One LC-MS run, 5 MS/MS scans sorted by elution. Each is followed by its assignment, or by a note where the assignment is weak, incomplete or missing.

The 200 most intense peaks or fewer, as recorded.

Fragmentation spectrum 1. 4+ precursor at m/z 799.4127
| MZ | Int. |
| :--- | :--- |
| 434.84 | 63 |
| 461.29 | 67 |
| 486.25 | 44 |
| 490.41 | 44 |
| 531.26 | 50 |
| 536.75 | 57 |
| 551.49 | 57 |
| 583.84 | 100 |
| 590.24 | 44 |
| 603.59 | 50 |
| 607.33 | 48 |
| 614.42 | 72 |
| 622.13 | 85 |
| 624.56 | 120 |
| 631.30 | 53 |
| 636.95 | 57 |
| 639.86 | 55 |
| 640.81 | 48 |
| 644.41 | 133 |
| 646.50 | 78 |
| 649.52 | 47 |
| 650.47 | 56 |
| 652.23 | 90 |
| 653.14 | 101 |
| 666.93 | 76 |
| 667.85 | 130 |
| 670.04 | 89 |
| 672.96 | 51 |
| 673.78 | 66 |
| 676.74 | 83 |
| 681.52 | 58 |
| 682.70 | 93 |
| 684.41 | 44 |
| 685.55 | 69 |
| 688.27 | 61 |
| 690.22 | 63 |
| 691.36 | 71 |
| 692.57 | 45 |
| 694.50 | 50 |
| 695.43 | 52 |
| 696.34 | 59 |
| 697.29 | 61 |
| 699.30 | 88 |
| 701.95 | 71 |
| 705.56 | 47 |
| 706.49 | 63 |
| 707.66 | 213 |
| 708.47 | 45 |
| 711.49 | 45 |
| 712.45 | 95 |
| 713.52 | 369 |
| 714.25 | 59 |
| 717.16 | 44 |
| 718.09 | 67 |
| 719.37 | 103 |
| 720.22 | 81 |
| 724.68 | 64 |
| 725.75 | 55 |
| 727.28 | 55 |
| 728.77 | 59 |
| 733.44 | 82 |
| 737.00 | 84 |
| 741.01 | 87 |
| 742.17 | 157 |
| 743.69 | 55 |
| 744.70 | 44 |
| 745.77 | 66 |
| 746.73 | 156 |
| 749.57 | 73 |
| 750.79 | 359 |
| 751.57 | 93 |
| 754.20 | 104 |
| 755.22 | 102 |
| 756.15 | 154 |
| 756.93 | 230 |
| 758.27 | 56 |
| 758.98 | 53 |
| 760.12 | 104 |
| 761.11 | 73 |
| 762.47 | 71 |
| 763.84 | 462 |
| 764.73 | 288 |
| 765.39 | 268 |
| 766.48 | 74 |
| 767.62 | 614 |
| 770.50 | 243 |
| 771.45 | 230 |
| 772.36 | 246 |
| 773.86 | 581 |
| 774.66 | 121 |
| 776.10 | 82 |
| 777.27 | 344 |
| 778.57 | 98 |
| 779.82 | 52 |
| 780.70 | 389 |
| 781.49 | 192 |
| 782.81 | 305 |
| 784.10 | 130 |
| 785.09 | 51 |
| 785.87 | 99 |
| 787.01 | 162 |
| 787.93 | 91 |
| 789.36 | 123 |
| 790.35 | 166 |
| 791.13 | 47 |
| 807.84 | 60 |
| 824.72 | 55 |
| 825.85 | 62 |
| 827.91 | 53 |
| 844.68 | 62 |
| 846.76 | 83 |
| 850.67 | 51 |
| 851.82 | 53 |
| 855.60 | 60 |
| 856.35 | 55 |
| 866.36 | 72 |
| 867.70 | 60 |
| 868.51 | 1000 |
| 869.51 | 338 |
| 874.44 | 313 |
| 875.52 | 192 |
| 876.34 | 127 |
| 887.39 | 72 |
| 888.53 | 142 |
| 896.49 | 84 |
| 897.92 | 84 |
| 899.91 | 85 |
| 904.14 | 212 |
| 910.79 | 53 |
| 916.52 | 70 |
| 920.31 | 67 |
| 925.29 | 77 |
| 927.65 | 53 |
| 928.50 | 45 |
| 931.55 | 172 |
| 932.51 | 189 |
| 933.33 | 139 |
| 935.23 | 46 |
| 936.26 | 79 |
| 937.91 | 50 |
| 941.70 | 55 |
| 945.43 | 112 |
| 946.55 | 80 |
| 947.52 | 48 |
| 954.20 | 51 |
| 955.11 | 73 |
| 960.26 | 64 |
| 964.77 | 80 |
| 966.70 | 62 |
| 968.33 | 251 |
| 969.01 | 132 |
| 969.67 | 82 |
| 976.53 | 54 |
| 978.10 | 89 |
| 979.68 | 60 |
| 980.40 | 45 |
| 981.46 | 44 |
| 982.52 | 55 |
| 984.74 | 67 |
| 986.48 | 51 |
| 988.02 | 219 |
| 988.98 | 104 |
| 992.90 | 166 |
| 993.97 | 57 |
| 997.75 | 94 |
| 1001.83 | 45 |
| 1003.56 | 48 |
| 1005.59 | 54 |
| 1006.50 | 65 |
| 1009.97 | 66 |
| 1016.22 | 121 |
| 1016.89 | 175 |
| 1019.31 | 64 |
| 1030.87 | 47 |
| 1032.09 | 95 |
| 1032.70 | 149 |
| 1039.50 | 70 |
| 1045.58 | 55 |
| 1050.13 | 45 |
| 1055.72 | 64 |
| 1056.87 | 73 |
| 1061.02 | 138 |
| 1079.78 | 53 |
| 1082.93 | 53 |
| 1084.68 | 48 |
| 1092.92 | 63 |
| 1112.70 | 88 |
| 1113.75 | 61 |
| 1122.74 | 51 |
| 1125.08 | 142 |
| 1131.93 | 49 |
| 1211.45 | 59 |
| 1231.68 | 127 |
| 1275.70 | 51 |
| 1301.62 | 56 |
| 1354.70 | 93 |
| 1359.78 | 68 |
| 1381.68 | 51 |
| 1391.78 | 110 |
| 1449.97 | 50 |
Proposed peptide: RYALPN[Deamidated]SEVMIHQPLGGAQGQATEIEIAAK at M+1
P(correct): 50%
Competing matches: RYALPNSEVMIHQPLGGAQGQ[Deamidated]ATEIEIAAK at M+1 (35%)
Source protein: ATP-dependent Clp protease proteolytic subunit (clpP, P80244); Position in protein: 112-141; Taxon: Bacillus subtilis
Fragment assignments for the leading candidate: 644.41: y_6; 874.44: y_8; 945.43: y_9; 932.51: b_8; 1032.70: b_19^2+; 1061.02: b_20^2+; 1125.08: b_21^2+; 750.79: b_21^3+; 713.52: y_15-H2O^2+; 1016.89: y_20^2+ or b_29^3+; 875.52: y_8 13C; 946.55: y_9 13C

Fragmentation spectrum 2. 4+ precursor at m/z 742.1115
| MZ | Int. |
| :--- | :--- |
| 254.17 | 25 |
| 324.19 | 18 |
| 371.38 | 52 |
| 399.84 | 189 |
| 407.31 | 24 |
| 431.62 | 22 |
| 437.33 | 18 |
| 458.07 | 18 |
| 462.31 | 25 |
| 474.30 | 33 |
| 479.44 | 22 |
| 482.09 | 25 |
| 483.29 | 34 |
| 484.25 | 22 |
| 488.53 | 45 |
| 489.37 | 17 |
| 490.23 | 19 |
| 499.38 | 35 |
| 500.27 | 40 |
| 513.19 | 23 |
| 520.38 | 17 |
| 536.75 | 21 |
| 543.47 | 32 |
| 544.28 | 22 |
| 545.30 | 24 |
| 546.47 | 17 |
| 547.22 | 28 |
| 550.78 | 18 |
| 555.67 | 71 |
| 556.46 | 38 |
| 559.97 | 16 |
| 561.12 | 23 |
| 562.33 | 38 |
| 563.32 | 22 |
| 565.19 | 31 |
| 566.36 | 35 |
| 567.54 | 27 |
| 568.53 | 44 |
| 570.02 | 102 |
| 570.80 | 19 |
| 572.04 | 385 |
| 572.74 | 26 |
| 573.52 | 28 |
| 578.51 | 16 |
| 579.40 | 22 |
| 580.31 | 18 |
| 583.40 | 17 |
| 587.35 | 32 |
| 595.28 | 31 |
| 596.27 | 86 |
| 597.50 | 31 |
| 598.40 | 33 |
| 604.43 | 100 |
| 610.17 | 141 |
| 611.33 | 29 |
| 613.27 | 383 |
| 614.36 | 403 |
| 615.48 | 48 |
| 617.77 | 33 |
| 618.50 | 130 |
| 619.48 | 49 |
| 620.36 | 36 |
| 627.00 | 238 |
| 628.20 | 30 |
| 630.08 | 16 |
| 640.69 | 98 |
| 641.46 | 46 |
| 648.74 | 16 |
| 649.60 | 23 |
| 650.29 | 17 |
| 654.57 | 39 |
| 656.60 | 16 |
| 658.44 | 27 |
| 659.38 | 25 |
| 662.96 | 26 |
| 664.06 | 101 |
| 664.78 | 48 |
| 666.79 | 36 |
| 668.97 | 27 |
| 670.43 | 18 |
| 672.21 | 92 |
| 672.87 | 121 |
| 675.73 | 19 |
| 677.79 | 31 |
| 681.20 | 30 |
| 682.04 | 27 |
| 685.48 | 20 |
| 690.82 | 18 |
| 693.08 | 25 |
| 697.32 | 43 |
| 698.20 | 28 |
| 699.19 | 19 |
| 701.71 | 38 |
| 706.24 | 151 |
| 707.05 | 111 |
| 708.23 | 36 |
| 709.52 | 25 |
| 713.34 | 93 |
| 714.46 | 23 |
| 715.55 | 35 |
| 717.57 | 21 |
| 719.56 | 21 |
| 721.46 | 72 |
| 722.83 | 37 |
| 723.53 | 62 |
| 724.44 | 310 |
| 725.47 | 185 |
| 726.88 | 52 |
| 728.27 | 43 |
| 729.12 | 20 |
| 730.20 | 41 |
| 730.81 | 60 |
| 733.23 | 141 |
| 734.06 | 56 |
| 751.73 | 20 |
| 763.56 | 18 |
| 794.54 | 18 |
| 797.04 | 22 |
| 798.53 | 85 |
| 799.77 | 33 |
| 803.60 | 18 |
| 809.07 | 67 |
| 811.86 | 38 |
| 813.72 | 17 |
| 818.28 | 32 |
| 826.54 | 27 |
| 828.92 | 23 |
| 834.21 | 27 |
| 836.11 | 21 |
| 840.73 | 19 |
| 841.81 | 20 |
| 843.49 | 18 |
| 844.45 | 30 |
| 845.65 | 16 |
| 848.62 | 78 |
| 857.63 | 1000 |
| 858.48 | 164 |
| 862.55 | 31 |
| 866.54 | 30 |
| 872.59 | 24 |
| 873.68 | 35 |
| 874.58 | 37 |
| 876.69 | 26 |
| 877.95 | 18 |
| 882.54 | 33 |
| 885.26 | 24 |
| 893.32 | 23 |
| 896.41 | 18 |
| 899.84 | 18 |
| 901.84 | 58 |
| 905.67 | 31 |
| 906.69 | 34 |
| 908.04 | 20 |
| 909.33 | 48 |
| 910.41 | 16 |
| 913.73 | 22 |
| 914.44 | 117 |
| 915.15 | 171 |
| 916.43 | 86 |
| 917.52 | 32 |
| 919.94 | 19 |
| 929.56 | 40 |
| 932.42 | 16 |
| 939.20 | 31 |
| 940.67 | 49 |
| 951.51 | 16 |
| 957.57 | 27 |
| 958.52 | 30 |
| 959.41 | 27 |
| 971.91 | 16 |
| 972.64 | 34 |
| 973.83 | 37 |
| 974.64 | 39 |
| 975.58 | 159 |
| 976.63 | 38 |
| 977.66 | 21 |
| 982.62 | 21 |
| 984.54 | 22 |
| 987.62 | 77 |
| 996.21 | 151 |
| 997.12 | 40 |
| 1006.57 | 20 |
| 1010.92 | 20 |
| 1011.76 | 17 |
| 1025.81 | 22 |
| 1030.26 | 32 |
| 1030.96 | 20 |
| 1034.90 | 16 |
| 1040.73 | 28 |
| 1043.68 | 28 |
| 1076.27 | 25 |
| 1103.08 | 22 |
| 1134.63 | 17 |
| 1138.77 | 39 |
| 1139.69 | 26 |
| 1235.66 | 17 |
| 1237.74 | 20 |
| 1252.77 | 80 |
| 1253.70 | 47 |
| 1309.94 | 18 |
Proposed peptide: VARFIC[Carbamidomethyl]DIYNPDGTPFE[Carbamidomethyl]GDPRNNLK
P(correct): 25%
Competing matches: VARFIC[Carbamidomethyl]DIYNPDGTPFEGD[Carbamidomethyl]PRNNLK (20%)
Too few site-determining ions to place the modification firmly.
Fragment assignments for the leading candidate: 672.21: y_11^2+; 857.63: y_15^2+; 572.04: y_15^3+; 914.44: y_16^2+; 610.17: y_16^3+; 996.21: y_17^2+; 474.30: b_4; 587.35: b_5; 975.58: b_8; 570.02: b_9^2+; 1252.77: b_10; 627.00: b_10^2+; 733.23: b_12^2+; 976.63: b_8 13C; 1253.70: b_10 13C

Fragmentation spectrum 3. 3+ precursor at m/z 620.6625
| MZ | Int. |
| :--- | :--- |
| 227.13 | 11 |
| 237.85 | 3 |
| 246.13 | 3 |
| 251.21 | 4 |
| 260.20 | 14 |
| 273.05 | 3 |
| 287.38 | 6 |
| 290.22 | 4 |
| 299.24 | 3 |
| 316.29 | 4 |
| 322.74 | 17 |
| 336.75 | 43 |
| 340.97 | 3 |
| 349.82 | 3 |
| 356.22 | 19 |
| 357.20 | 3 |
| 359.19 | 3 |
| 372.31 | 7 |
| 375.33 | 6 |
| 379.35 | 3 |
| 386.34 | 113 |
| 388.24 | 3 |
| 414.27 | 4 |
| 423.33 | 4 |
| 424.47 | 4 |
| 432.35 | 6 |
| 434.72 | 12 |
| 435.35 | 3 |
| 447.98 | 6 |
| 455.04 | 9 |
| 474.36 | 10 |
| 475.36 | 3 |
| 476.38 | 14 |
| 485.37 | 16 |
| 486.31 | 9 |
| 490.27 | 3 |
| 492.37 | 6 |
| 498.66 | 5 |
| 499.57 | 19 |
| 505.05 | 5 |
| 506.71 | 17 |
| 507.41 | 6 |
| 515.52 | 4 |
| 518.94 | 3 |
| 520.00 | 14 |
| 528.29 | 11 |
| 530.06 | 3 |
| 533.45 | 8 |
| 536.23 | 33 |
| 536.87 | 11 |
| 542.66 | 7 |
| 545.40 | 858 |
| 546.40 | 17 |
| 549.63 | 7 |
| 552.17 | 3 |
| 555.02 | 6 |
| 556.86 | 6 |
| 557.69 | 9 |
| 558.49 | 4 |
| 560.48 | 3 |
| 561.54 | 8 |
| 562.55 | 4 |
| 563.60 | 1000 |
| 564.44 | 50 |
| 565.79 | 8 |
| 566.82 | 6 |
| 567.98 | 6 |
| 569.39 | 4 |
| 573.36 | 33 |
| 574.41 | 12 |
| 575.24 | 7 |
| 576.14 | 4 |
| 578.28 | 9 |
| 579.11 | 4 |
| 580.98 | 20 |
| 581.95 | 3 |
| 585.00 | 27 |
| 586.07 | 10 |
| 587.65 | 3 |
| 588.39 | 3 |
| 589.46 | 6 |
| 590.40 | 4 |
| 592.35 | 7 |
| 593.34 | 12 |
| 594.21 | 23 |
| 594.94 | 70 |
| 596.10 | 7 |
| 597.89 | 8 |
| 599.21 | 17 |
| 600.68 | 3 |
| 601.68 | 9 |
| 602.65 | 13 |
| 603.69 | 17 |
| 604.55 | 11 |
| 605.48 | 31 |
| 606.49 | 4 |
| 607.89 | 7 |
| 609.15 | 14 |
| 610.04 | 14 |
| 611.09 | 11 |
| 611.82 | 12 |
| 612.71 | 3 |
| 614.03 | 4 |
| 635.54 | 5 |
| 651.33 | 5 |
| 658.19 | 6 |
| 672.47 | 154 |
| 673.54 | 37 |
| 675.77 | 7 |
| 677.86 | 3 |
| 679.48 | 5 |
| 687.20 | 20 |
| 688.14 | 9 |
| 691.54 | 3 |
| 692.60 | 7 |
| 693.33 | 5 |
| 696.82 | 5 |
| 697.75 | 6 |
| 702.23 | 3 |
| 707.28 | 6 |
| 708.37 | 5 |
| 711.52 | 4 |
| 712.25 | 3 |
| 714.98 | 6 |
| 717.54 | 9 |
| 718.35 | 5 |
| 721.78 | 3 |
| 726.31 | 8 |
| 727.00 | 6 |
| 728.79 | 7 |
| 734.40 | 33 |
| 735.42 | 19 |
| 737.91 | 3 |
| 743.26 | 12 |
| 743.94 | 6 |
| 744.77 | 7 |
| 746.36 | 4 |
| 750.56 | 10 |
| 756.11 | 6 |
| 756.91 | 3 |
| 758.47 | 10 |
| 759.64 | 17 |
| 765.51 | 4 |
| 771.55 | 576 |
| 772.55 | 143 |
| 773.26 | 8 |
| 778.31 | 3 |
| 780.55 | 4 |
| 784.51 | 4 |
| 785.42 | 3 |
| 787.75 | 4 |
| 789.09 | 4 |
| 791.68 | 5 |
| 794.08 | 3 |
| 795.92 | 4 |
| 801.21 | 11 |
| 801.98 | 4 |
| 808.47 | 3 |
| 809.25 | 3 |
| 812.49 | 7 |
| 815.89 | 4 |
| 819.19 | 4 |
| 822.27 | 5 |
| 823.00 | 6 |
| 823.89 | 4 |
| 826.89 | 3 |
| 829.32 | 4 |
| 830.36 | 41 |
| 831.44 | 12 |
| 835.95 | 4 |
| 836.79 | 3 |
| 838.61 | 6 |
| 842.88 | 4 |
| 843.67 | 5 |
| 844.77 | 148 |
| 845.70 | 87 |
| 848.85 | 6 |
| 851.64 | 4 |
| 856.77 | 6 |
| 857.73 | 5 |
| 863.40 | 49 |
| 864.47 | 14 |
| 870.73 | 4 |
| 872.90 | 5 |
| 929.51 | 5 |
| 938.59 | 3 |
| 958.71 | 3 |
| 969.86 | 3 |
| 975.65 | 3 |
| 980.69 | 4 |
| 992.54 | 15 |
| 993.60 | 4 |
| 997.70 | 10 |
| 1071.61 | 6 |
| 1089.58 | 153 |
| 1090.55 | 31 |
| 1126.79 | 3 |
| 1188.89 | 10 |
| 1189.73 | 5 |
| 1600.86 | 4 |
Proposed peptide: [Carbamidomethyl]-IFRVVVPEEEETDIK
P(correct): 70%
Fragment assignments: 605.48: y_5; 734.40: y_6; 863.40: y_7; 1089.58: y_9; 545.40: y_9^2+; 594.94: y_10^2+; 573.36: b_4; 672.47: b_5; 336.75: b_5^2+; 771.55: b_6; 386.34: b_6^2+; 563.60: b_9^2+; 536.23: y_9-H2O^2+; 574.41: b_4 13C; 606.49: y_5 13C; 673.54: b_5 13C; 735.42: y_6 13C; 772.55: b_6 13C; 864.47: y_7 13C; 1090.55: y_9 13C

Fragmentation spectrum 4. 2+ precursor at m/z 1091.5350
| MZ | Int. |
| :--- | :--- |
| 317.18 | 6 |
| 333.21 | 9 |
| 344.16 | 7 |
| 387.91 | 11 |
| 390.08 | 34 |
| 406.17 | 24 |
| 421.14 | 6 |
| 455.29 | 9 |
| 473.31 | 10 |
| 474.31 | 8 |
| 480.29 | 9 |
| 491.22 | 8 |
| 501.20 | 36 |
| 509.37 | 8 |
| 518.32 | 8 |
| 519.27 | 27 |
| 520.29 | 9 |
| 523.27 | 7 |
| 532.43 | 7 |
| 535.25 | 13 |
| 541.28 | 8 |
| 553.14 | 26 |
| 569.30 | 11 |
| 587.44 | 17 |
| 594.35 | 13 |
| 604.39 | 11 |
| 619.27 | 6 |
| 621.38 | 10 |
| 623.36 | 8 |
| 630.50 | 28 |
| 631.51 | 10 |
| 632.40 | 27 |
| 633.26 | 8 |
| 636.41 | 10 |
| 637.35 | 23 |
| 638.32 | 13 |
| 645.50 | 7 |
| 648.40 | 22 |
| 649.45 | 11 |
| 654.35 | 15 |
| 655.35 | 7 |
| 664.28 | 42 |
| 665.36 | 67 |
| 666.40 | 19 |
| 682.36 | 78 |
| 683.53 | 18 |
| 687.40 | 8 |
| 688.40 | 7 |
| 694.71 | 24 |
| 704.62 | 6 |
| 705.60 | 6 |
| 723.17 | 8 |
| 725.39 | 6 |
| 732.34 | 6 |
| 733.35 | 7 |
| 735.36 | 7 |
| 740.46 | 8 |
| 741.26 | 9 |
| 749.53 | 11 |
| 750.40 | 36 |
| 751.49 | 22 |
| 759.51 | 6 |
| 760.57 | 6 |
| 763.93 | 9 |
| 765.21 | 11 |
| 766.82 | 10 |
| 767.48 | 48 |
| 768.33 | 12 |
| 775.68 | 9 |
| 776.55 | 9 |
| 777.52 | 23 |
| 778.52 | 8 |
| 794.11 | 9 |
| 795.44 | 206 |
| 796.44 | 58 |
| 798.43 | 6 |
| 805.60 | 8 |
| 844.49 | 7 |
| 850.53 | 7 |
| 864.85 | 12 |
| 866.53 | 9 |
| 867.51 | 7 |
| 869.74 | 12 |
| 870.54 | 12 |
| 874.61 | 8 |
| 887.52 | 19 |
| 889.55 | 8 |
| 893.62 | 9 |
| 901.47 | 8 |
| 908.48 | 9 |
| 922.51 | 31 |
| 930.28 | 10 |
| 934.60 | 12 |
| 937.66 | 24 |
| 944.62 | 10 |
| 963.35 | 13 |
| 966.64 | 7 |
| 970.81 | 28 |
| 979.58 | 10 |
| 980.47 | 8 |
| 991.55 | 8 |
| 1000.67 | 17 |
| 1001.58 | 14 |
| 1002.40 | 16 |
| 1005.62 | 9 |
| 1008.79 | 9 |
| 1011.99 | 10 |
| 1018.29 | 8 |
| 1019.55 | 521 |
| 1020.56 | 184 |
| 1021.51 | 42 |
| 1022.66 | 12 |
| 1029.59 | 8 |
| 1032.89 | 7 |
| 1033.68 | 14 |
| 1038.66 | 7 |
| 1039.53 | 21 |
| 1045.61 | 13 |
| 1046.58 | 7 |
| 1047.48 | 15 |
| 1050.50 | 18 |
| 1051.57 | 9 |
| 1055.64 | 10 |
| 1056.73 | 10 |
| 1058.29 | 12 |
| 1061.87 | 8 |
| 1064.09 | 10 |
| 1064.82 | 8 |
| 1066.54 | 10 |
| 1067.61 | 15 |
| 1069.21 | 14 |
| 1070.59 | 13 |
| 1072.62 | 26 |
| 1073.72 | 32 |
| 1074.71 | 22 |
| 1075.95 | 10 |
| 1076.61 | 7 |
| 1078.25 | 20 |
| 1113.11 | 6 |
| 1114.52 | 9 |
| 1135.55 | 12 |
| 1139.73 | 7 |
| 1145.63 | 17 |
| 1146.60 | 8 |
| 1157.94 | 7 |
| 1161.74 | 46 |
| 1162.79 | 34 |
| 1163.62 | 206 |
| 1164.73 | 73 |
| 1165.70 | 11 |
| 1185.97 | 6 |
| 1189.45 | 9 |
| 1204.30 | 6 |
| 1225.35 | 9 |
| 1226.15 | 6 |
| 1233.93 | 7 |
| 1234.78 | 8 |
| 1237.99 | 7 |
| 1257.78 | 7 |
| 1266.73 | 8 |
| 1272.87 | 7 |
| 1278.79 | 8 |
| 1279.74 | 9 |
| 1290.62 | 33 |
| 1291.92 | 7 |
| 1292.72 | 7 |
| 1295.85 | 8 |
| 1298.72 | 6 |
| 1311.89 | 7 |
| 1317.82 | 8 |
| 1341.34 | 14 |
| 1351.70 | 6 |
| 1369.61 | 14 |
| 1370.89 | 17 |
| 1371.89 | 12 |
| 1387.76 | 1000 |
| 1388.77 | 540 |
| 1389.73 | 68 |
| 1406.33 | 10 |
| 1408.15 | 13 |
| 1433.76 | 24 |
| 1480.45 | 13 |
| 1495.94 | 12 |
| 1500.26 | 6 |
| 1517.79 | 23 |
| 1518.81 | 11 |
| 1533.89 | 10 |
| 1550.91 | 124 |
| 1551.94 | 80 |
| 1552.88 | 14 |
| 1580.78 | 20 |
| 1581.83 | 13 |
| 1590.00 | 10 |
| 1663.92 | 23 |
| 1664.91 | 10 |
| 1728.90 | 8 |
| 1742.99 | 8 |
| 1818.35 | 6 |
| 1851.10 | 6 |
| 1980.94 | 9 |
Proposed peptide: IEFELYPEAAPGTVANFE[Carbamidomethyl]K
P(correct): 70%
Fragment assignments: 665.36: y_5; 922.51: y_8; 1019.55: y_9; 1161.74: y_11; 1290.62: y_12; 1387.76: y_13; 1550.91: y_14; 1663.92: y_15; 970.81: y_17^2+; 519.27: b_4; 632.40: b_5; 795.44: b_6; 1021.51: b_8; 1163.62: b_10; 1517.79: b_14; 648.40: y_5-NH3; 1072.62: y_10-H2O; 501.20: b_4-H2O; 777.52: b_6-H2O; 767.48: a_6; 520.29: b_4 13C; 633.26: b_5 13C; 649.45: y_5-NH3 13C; 666.40: y_5 13C; 778.52: b_6-H2O 13C; 796.44: b_6 13C; 1020.56: y_9 13C; 1022.66: b_8 13C; 1162.79: y_11 13C; 1164.73: b_10 13C; 1388.77: y_13 13C; 1518.81: b_14 13C; 1551.94: y_14 13C; 1664.91: y_15 13C

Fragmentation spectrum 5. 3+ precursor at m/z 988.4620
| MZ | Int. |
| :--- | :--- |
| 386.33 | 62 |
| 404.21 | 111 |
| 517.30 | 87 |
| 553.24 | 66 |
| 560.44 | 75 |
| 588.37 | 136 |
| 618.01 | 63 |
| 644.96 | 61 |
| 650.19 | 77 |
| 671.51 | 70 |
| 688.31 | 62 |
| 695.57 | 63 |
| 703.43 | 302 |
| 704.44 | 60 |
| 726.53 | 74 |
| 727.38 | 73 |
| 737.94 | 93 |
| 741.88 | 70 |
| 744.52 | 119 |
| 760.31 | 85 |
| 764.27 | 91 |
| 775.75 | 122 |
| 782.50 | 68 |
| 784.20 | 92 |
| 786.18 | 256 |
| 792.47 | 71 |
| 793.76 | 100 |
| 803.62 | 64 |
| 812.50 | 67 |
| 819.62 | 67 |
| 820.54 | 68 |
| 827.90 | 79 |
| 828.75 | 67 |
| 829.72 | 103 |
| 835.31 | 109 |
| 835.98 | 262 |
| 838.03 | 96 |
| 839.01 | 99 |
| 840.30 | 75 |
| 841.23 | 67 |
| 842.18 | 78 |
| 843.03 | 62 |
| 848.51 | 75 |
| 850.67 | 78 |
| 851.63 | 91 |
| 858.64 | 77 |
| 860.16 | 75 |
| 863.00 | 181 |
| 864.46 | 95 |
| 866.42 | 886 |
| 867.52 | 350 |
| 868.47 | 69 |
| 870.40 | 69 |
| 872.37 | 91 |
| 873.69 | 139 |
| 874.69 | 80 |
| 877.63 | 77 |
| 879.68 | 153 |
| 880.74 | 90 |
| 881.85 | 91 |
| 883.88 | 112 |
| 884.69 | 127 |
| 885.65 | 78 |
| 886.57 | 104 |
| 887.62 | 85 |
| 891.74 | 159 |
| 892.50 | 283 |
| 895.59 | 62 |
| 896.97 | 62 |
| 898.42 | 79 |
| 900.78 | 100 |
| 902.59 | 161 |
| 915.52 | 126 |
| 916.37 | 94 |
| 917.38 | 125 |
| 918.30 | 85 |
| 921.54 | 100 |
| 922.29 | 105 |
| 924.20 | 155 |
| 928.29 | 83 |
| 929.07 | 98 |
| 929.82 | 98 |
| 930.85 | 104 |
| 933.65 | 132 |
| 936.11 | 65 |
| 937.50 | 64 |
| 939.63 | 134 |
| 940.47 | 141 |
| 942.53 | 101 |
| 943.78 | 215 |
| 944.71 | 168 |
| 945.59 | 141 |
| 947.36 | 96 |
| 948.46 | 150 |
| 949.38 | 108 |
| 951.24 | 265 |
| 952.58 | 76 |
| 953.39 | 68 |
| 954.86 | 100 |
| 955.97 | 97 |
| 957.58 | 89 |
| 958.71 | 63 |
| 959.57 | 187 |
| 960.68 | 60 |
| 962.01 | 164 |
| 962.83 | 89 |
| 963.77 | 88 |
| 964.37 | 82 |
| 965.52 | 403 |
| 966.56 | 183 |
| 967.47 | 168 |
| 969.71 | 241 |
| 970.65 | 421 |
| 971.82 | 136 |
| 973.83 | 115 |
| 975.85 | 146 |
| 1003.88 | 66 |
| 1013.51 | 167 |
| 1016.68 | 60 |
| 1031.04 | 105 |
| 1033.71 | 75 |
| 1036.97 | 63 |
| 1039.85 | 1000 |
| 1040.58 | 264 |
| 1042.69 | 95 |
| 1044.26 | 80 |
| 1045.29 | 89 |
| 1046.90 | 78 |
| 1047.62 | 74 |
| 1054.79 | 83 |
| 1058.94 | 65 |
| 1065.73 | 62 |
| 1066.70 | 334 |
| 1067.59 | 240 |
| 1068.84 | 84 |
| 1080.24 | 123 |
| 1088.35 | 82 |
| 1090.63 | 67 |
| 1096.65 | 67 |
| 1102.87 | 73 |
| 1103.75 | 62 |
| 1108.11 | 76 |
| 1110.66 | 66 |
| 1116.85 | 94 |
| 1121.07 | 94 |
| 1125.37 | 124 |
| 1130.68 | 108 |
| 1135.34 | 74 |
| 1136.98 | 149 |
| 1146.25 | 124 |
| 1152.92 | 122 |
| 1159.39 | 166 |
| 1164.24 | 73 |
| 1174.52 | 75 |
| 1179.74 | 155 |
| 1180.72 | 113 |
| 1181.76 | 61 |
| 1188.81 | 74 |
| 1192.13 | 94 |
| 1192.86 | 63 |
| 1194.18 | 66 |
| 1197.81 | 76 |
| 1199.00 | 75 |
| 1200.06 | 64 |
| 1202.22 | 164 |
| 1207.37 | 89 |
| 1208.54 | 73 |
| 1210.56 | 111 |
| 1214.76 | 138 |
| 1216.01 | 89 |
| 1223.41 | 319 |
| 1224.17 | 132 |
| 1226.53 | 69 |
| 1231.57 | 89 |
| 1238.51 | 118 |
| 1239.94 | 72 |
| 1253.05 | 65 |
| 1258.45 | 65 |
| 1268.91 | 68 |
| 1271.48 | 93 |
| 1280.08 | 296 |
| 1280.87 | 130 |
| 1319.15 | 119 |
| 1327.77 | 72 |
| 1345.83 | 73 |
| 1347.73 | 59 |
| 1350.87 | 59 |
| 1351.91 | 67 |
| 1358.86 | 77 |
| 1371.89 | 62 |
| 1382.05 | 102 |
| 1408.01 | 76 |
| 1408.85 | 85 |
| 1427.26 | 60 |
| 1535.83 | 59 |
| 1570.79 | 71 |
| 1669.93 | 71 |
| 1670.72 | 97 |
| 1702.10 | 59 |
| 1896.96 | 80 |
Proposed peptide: FNFSDDSAETNVN[Deamidated]EVLITVYDALQEK at M+1
P(correct): 85%
Theoretical neutral mass: 2961.3767 Da; Bond coverage: 10 of 25; Source protein: UPF0297 protein YrzL (yrzL, Q7WY61); Position in protein: 10-35; Taxon: Bacillus subtilis
Fragment assignments: 404.21: y_3; 517.30: y_4; 588.37: y_5; 703.43: y_6; 866.42: y_7; 965.52: y_8; 1066.70: y_9; 1179.74: y_10; 975.85: y_17^2+; 1013.51: b_9; 1670.72: b_15; 835.98: b_15^2+; 892.50: b_16^2+; 1896.96: b_17; 1130.68: b_20^2+; 1223.41: b_22^2+; 1280.08: b_23^2+; 848.51: y_7-H2O; 1210.56: b_11-H2O; 1039.85: y_18^2+ or b_19-H2O^2+; 704.44: y_6 13C; 867.52: y_7 13C; 966.56: y_8 13C; 1067.59: y_9 13C; 1180.72: y_10 13C

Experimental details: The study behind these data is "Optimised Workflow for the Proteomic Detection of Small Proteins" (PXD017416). In terms of species, the sample is from Bacillus subtilis subsp. subtilis str. 168. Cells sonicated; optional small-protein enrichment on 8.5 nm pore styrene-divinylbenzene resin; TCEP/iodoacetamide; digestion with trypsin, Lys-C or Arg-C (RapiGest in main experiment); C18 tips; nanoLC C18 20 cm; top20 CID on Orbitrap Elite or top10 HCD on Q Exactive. Recorded for this sample: strain: 168 trp+; material: cells (intracellular proteins); extract: Lys-C digest; method: LTQ Orbitrap Elite, CID. The proteins had been digested by trypsin. Method used for fragmentation: CID. Fragment masses are of low resolution, good to about 0.5 m/z.